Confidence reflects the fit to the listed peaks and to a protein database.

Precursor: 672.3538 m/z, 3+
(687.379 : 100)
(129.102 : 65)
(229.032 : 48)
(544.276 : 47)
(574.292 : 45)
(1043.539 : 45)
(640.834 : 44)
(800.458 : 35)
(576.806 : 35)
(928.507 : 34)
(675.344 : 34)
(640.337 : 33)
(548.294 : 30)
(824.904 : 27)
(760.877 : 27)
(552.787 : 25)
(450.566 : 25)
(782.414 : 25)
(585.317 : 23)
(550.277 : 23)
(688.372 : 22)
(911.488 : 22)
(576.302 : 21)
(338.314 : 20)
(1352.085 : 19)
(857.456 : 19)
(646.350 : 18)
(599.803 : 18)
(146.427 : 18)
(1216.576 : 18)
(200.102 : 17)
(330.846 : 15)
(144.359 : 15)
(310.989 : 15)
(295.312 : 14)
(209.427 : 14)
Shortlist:
* KGKTEQQTADQLLARADAA (confidence 90%)
PTMs: none
Elemental formula: C83H143N27O31
Theoretical neutral mass: 2014.0443 Da
Precursor mass error: -2.4 ppm
Protein: Laminin subunit gamma-1 (LAMC1, P11047)
Organism: Homo sapiens
Neutral mass: 2014.040 Da
Order taken from the database: K1-A9, A14-A19
Fragment assignments: y6 = 574.292, y7 +L = 687.379, y8 +L = 800.458, y9 +Q = 928.507, y10 +D = 1043.539, b10(2+) = 544.276, y9-NH3 = 911.488, y12-NH3(2+) = 599.803, b7-H2O = 782.414

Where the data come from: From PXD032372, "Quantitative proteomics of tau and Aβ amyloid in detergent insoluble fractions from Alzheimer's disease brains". Derived from Homo sapiens. Recorded for this sample: material: frontal cortex; clinical group: Alzheimer's disease. Enzyme used for proteolysis: Lys-N. Peptides were fragmented with HCD and the spectra were recorded on Orbitrap Eclipse.